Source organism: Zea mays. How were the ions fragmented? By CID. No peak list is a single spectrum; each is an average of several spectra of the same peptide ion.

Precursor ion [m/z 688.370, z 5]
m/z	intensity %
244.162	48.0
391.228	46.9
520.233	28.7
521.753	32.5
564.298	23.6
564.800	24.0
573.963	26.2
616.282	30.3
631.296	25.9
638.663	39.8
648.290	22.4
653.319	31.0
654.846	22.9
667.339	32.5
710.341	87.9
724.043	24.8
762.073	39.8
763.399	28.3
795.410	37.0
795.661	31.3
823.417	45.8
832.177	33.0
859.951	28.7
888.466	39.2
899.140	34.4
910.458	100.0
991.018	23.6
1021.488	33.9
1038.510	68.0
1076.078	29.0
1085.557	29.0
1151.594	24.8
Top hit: IFSHMKPNSILGLSHGFLLGHLQSLGFDFPK [firm, 99%]
Theoretical neutral mass: 3436.8118 Da; Explained intensity: 65%; Order not shown by the fragments: I1-M5, K6-S9, G12-L13, F17-H21, F27-D28, P30-K31
Matched peaks:
244.16  y2
391.23  y3
521.75  b9(2+)
573.96  b16(3+)
616.28  b5
653.32  y5
667.34  y18(3+)
710.34  y6
724.04  y20(3+)
763.40  b14(2+)
823.42  y7
859.95  y15(2+)
888.47  y16(2+)
910.46  y8
1021.49  y9-17
1038.51  y9
1085.56  y20(2+)
1151.59  y10